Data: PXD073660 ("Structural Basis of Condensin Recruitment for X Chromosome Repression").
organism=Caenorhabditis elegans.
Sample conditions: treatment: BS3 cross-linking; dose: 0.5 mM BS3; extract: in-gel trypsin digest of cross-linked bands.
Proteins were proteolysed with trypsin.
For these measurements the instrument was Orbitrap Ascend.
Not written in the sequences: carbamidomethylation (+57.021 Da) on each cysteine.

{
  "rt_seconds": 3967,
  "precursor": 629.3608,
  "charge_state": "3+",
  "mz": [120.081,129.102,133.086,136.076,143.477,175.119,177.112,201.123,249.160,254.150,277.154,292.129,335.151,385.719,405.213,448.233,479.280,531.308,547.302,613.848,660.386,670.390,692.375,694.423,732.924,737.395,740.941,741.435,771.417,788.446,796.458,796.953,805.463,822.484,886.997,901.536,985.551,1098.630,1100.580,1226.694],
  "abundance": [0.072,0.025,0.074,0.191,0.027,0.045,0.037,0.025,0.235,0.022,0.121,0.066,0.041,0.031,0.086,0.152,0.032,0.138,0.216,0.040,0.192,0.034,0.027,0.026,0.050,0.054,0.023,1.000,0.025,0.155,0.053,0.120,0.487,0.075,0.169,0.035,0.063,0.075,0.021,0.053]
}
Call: IYQPLRN(+0.98)VLQLVICR 95%
Modified residues: deamidation on N7
Mass error: -0.1 ppm
Share of listed intensity explained: 83%
Bonds covered: 10 of 14
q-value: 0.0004
Source protein: Condensin complex subunit 1 (dpy-28, Q9U2M1)
Protein positions: 329-343
Species: Caenorhabditis elegans
Peak labels:
ion	m/z
immonium Y	136.076
y1	175.119
a2	249.160
b2	277.154
internal YQ	292.129
y2	335.151
b3	405.213
y3	448.233
y4	547.302
b10²⁺	613.848
y5	660.386
b11²⁺	670.390
internal PLRN(+0.98)VL	694.423
y12-NH3²⁺	732.924
y12²⁺	741.435
y6-NH3	771.417
y6	788.446
y13-NH3²⁺	796.953
y13²⁺	805.463
y14²⁺	886.997
y7	901.536
b8	985.551
b9	1098.630
b10	1226.694